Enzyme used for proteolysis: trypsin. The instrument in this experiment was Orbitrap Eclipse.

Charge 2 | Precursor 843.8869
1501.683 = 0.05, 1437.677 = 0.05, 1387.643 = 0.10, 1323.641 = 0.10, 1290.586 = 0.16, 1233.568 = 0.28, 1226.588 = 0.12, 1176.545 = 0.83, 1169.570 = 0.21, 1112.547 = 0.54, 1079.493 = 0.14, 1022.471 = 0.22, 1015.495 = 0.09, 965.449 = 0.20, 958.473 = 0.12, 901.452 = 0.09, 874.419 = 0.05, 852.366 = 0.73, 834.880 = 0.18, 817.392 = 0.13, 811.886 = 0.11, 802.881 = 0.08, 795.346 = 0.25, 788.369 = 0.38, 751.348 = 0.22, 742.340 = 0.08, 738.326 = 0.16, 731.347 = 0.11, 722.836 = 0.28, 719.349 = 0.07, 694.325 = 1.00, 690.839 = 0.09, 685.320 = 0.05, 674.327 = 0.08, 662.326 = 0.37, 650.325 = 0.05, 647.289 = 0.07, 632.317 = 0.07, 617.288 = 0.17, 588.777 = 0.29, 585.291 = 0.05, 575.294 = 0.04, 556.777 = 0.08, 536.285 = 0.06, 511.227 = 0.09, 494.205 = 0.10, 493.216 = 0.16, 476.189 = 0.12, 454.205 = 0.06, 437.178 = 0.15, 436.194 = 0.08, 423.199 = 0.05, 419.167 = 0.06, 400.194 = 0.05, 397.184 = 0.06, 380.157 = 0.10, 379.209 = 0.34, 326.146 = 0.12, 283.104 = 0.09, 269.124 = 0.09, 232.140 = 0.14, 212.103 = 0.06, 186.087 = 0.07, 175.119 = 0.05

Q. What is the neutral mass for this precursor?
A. First m/z − 1.00728, then × 2: 1685.759 Da.

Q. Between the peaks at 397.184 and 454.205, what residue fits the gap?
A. That is a gap of 57.021, so it matches glycine (G) (residue mass 57.021).

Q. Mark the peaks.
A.
175.119 y1 +R
232.140 y2 +G
379.209 y3 +F
738.326 y6 +PM(ox)D
795.346 y7 +G
852.366 y8 +G
965.449 y9 +L
1022.471 y10 +G
1079.493 y11 +G
1176.545 y12 +P
588.777 y12(2+)
1233.568 y13 +G
617.288 y13(2+)
1290.586 y14 +G
1387.643 y15 +P
694.325 y15(2+)
722.836 y16(2+) +G
1501.683 y17 +G
751.348 y17(2+)
186.087 b2 +GQ
397.184 b5 +GGP
454.205 b6 +G
511.227 b7 +G
674.327 y6-CH4SO
731.347 y7-CH4SO
788.369 y8-CH4SO
901.452 y9-CH4SO
958.473 y10-CH4SO
1015.495 y11-CH4SO
1112.547 y12-CH4SO
556.777 y12-CH4SO(2+)
1169.570 y13-CH4SO
585.291 y13-CH4SO(2+)
1226.588 y14-CH4SO
1323.641 y15-CH4SO
662.326 y15-CH4SO(2+)
685.320 y15-H2O(2+)
690.839 y16-CH4SO(2+)
719.349 y17-CH4SO(2+)
742.340 y17-H2O(2+)
283.104 b4-NH3
380.157 b5-NH3
436.194 b6-H2O
437.178 b6-NH3
493.216 b7-H2O
647.289 b9-H2O
817.392 b11-H2O
874.419 b12-H2O
811.886 parent-CH4SO(2+)
834.880 parent-H2O(2+)
212.103 int. GGP
269.124 int. GGPG
423.199 int. PGGPGG

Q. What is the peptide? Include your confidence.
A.
#1 GQGGPGGPGGLGGPM(ox)DFGR	90%
#2 QGGGPGGPGGLGGPM(ox)DFGR	5%

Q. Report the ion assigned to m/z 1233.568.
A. Peak m/z 1233.568 -> y13: the last 13 residues (GPGGLGGPMDFGR), charge 1+.